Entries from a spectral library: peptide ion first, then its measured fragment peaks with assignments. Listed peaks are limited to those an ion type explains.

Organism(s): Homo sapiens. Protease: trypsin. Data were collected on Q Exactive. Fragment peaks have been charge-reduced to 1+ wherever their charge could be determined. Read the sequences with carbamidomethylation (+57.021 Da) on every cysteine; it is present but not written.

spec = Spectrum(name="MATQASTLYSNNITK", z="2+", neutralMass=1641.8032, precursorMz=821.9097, mz=np.array([301.150, 361.248, 414.179, 432.190, 475.233, 475.284, 503.225, 589.324, 673.296, 676.360, 711.872, 786.381, 839.426, 952.510, 1140.589, 1211.631, 1321.670, 1339.688, 1440.726, 1642.812]), intensity=np.array([20, 36, 59, 60, 52, 18, 165, 51, 47, 169, 21, 23, 225, 54, 57, 62, 19, 36, 228, 999]), ion=["internal ATQ", "y3+", "b4-H2O+", "b4+", "a5+", "y4+", "b5+", "y5+", "b7-H2O+", "y6+", "y13-H2O++", "b8-H2O+", "y7+", "y8+", "y10+", "y11+", "y12-H2O+", "y12+", "y13+", "precursor+"])
Reliability: near certain